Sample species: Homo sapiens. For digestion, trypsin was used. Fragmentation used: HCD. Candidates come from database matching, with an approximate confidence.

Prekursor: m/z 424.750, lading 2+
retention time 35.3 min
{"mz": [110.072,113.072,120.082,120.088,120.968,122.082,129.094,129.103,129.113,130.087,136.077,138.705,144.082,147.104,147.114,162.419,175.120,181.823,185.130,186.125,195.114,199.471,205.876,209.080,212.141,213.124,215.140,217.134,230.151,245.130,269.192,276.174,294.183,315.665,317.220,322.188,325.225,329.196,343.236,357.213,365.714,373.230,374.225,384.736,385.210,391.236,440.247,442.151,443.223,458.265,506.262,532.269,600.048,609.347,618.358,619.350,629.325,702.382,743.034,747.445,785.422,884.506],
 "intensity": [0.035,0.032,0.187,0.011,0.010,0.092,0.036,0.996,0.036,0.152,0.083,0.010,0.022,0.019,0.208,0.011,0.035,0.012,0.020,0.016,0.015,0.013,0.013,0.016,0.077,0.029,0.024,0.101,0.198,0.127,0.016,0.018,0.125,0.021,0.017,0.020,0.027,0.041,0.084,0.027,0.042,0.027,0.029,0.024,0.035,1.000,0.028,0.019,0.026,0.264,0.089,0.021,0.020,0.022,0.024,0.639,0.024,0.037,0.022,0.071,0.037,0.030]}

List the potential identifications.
{"TKLN[+0.9840]PFK": "firm"}

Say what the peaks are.
147.114: y1; 294.183: y2; 391.236: y3; 506.262: y4; 619.350: y5; 747.445: y6; 374.225: y6²⁺; 230.151: b2; 343.236: b3; 458.265: b4; 702.382: b6; 129.103: y1-H2O; 130.087: y1-NH3; 276.174: y2-H2O; 365.714: y6-NH3²⁺; 212.141: b2-H2O; 213.124: b2-NH3; 325.225: b3-H2O; 217.134: int PF-CO; 245.130: int PF; 357.213: int KLN[+0.9840]; 120.082: F immonium